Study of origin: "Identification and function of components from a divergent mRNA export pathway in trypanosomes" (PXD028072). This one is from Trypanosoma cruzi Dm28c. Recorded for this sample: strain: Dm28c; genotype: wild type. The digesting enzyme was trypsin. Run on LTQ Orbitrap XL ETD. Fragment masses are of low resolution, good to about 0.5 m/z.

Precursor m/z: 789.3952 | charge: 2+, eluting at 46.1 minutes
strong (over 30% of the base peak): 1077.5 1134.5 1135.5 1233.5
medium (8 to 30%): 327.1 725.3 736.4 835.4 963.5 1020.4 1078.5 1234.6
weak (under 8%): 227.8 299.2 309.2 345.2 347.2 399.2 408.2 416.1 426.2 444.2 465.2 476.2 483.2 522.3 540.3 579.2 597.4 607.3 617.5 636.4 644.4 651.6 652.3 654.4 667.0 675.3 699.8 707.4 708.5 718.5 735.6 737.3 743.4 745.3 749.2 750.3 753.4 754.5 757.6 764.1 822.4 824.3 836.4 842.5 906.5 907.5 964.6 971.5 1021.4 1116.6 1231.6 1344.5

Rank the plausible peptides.
TGSVVGGGGAVEMELSK
Reliability: 0.99

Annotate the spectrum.
b4-18 at 327.1, b4 at 345.2, y3 at 347.2, b5-18 at 426.2, b5 at 444.2, y4 at 476.2, b6-18 at 483.2, b7-18 at 540.3, b8-18 at 597.4, y5 at 607.3, a9 at 644.4, b9-18 at 654.4, b10-18 at 725.3, y6 at 736.4, y6 iso1 at 737.3, b10 at 743.4, b11-18 at 824.3, y7 at 835.4, y7 iso1 at 836.4, b11 at 842.5, y8 at 906.5, y9 at 963.5, y9 iso1 at 964.6, b12 at 971.5, y10 at 1020.4, y10 iso1 at 1021.4, y11 at 1077.5, y11 iso1 at 1078.5, y12-18 at 1116.6, y12 at 1134.5, y12 iso1 at 1135.5, b14 at 1231.6, y13 at 1233.5, y13 iso1 at 1234.6, b15 at 1344.5

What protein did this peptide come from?
T-complex protein 1 subunit eta (TCDM_00106, V5C2S4), residues 400 to 416.

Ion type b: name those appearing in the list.
b4, b5, b10, b11, b12, b14 and b15.